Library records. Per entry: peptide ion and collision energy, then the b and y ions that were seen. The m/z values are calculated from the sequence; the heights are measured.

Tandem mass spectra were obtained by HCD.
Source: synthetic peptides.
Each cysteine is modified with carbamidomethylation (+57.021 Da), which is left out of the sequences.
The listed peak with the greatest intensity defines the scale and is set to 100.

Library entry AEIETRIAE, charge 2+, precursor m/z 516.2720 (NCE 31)
201.087, 60 = b2;
314.171, 3 = b3;
416.232, 7 = y7^2;
488.283, 7 = y4;
589.330, 56 = y5;
700.362, 23 = b6;
718.373, 92 = y6;
831.457, 100 = y7;
960.500, 5 = y8

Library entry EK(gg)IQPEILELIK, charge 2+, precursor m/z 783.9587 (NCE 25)
147.113, 5 = y1;
260.197, 5 = y2;
372.188, 20 = b2;
373.281, 5 = y3;
485.272, 21 = b3;
502.324, 5 = y4;
597.822, 3 = b9^2;
613.330, 14 = b4;
615.408, 8 = y5;
654.364, 2 = b10^2;
710.383, 1 = b5;
710.906, 2 = b11^2;
719.437, 6 = y11^2;
728.492, 3 = y6;
857.534, 2 = y7;
952.510, 2 = b7;
954.587, 100 = y8;
1065.594, 11 = b8;
1082.646, 43 = y9;
1194.636, 2 = b9;
1195.730, 39 = y10;
1307.721, 3 = b10;
1420.805, 2 = b11

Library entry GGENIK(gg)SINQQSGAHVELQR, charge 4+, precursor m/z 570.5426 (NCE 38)
115.050, 29 = b2;
175.119, 34 = y1;
244.093, 36 = b3;
303.178, 16 = y2;
357.182, 4 = b6^2;
358.136, 24 = b4;
391.219, 51 = y6^2;
416.262, 40 = y3;
426.738, 7 = y7^2;
455.249, 18 = y8^2;
471.220, 23 = b5;
498.765, 55 = y9^2;
545.304, 98 = y4;
562.794, 11 = y10^2;
603.650, 5 = y15^3;
626.823, 5 = y11^2;
644.373, 100 = y5;
683.845, 18 = y12^2;
713.358, 9 = b6;
740.387, 5 = y13^2;
741.381, 3 = y19^3;
781.432, 62 = y6;
783.903, 8 = y14^2;
800.390, 11 = b7;
852.469, 17 = y7;
909.490, 43 = y8;
913.474, 4 = b8;
996.522, 60 = y9;
1124.581, 20 = y10;
1252.639, 3 = y11;
1366.682, 3 = y12